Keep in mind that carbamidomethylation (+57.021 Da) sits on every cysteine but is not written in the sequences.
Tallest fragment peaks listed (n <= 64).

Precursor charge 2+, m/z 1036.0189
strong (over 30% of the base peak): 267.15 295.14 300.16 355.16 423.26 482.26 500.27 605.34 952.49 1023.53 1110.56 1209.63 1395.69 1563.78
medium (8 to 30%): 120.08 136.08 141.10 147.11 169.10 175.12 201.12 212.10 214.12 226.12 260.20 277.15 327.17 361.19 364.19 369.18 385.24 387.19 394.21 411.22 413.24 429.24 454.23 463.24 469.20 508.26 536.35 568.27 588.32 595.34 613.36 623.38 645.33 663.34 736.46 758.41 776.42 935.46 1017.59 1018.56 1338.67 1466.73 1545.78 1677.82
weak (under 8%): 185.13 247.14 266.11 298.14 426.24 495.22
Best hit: FFVNPAGEVSAPSYPGYLR - very strong
Modifications: none
Molecular formula: C98H139N23O27
Theoretical neutral mass: 2070.0211 Da
Bond coverage: 12 of 18
Precursor neutral mass: 2070.023 Da
Peak annotations:
120.08,imm. F
136.08,imm. Y
141.10,PA-CO internal
169.10,PA internal
175.12,y1
212.10,NP internal
214.12,VN internal
226.12,PAG internal
247.14,FV internal
267.15,a2
277.15,YL internal
295.14,b2
355.16,PAGE internal
361.19,FVN internal
387.19,EVSA internal
394.21,b3
454.23,PAGEV internal
508.26,b4
588.32,y5-NH3
605.34,y5
935.46,y8-NH3
952.49,y8
1023.53,y9
1110.56,y10
1209.63,y11
1338.67,y12
1395.69,y13
1466.73,y14
1545.78,y15-H2O
1563.78,y15
1677.82,y16

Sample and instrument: The sample originates from Homo sapiens. Fragmentation type: HCD.